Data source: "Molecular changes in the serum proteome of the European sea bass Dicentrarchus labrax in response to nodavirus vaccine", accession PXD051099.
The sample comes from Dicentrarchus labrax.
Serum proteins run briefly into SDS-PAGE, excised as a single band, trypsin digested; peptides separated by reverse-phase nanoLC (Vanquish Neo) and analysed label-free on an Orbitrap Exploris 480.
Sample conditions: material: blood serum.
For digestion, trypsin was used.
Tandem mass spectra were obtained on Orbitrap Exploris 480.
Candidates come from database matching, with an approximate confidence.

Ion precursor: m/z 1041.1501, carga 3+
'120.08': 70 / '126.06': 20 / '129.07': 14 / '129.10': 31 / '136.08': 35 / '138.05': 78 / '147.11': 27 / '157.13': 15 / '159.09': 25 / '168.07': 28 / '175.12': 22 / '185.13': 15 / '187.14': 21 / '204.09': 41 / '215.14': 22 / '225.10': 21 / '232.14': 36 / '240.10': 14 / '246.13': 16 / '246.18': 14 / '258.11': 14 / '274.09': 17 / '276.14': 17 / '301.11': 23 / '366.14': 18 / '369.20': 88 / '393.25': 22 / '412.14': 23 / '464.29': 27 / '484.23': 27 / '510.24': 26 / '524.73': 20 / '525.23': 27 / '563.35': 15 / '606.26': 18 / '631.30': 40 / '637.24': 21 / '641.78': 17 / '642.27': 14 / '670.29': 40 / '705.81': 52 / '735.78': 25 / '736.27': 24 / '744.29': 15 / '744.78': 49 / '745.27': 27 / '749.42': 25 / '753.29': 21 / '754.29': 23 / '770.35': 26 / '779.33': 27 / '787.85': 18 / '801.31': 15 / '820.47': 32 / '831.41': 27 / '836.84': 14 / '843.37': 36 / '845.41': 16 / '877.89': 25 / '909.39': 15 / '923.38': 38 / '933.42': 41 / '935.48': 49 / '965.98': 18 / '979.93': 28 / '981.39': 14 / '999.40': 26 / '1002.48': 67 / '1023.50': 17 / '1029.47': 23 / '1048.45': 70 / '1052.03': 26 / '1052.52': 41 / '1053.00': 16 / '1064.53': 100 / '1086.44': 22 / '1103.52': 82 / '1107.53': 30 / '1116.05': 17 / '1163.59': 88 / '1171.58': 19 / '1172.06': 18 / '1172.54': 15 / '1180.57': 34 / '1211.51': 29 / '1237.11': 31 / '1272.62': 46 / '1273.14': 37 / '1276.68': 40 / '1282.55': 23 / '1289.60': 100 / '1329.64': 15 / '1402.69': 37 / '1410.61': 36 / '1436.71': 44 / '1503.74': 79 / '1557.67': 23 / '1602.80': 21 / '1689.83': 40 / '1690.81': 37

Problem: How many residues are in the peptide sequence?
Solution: It has 27 residues.

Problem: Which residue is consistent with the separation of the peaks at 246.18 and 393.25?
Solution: It works out to 147.07, which fits phenylalanine (F) (residue mass 147.07).

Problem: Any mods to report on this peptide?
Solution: Yes, the peptide is modified: carbamidomethylation on C15.

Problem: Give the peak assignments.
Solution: 147.11: y1 +K, 246.18: y2 +V, 393.25: y3 +F, 464.29: y4 +A, 563.35: y5 +V, 749.42: y7 +GE, 820.47: y8 +A, 935.48: y9 +D, 1064.53: y10 +E, 1163.59: y11 +V, 1276.68: y12 +L, 1436.71: y13 +C[+57.0215], 225.10: b2 +SH, 510.24: b4 +RE, 770.35: b6 +PY, 933.42: b7 +Y, 1048.45: b8 +D, 524.73: b8^2, 1211.51: b9 +Y, 606.26: b9^2, 1282.55: b10 +A, 641.78: b10^2, 670.29: b11^2 +G, 1410.61: b12 +A, 705.81: b12^2, 1557.67: b13 +F, 779.33: b13^2, 843.37: b14^2 +Q, 923.38: b15^2 +C[+57.0215], 979.93: b16^2 +L, 1029.47: b17^2 +V, 129.10: y1-H2O, 240.10: int. AGE-H2O, 258.11: int. AGE, 276.14: int. GAF, 120.08: imm(F), 136.08: imm(Y)

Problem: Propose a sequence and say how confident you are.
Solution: SHREPYYDYAGAFQC[+57.0215]LVEDAGEVAFVK
Match confidence: 99%

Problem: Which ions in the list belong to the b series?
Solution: b2, b4, b6, b7, b8, b9, b10, b11, b12, b13, b14, b15, b16 and b17.

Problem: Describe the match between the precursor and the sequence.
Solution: The expected m/z is 1041.1502, making the error -0.1 ppm.

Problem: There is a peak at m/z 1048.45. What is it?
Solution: The ion b8 gives the peak at m/z 1048.45; it corresponds to the first 8 residues (SHREPYYD), charge 1+.

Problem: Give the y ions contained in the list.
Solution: y1, y2, y3, y4, y5, y7, y8, y9, y10, y11, y12 and y13.